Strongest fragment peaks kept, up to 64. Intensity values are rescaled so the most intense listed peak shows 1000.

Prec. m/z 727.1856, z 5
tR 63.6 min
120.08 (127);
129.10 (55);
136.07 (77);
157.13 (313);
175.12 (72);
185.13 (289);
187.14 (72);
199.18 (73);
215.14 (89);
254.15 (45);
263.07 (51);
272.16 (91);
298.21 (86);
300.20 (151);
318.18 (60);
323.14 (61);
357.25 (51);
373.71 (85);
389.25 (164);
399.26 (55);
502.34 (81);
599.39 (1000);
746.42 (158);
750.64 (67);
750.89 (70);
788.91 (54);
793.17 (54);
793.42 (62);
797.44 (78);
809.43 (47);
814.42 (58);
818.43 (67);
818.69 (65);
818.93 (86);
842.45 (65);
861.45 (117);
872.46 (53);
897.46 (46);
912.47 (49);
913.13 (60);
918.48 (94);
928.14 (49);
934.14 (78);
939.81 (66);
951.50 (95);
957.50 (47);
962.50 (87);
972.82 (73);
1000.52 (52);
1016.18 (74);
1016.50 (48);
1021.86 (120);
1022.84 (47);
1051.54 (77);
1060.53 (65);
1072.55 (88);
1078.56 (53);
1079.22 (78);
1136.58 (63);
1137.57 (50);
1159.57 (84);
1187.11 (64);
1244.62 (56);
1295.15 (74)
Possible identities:
#1 ALLTGLFVQDNVNKDAVTDRLASVETDM[Oxidation]PLTLR [90%]
Monoisotopic mass: 3630.8927 Da
Backbone bonds with an ion: 14 of 32
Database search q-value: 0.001
Protein: Regulatory protein GAL4 (GAL4, P04386)
Position in protein: 91-123
Organism: Saccharomyces cerevisiae
Order not fixed by the main ion series: A1-L2, G5-L6, Q9-D19, R20-E25, T31-L32
Annotation: 175.12 is y1+; 389.25 is y3+; 502.34 is y4+; 599.39 is y5+; 300.20 is y5++; 746.42 is y6+; 373.71 is y6++; 861.45 is y7+; 962.50 is y8+; 809.43 is y14++; 939.81 is y25+++; 972.82 is y26+++; 1021.86 is y27+++; 1078.56 is y29+++; 185.13 is b2+; 298.21 is b3+; 399.26 is b4+; 1051.54 is y19-NH3++; 157.13 is a2+; 187.14 is int LT-CO; 215.14 is int LT; 254.15 is int LTG-H2O; 263.07 is int DM[Oxidation]; 272.16 is int LTG; 318.18 is int GLF; 120.08 is F immonium

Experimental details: The sample was obtained from Saccharomyces cerevisiae. FLAG-purified SWI/SNF with 29N59 nucleosomes and Gal4-VP16, BS3 crosslinked, TCA precipitated, reduced, alkylated, trypsin digested, C18 desalted, strong cation exchange fractionated; LTQ Orbitrap Elite; pLink and Nexus crosslink search. Sample conditions: material: purified SWI/SNF complex bound to nucleosomes; treatment: BS3 crosslinking; dose: 115 uM BS3; time: 2 h crosslinking. The digestion used trypsin. The spectra come from LTQ Orbitrap Elite, and fragmentation was by HCD.